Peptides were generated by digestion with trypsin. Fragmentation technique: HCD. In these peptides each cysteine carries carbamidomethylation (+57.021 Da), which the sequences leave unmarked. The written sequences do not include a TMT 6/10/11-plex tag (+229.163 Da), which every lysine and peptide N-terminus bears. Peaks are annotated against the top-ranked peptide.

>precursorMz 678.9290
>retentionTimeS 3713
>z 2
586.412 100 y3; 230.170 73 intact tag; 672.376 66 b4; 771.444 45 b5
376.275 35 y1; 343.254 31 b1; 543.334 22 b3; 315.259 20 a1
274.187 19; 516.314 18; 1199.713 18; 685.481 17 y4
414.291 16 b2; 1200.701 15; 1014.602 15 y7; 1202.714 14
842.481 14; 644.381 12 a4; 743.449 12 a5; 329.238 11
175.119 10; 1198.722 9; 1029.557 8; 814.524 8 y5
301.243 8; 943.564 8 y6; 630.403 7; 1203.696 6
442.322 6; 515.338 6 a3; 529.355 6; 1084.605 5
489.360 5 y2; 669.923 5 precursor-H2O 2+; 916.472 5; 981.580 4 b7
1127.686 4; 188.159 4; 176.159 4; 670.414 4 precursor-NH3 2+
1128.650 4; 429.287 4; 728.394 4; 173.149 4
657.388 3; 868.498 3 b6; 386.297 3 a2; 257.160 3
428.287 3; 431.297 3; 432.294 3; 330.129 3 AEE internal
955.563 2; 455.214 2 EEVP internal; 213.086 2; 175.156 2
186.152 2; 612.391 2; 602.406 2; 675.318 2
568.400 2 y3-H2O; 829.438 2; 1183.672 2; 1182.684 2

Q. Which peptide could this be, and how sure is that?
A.
* LAEEVPLK | confident, 99%
Apparently also in the isolation window: VLSTPDLEVR [z=2] - y1 = 175.12; y2 = 274.19; b2 = 442.32; y4 = 516.31; b3 = 529.36; b4 = 630.40; y6 = 728.39; y7 = 829.44; b6 = 842.48; y8 = 916.47; b7 = 955.56; y9 = 1029.56; b8 = 1084.61; b9 = 1183.67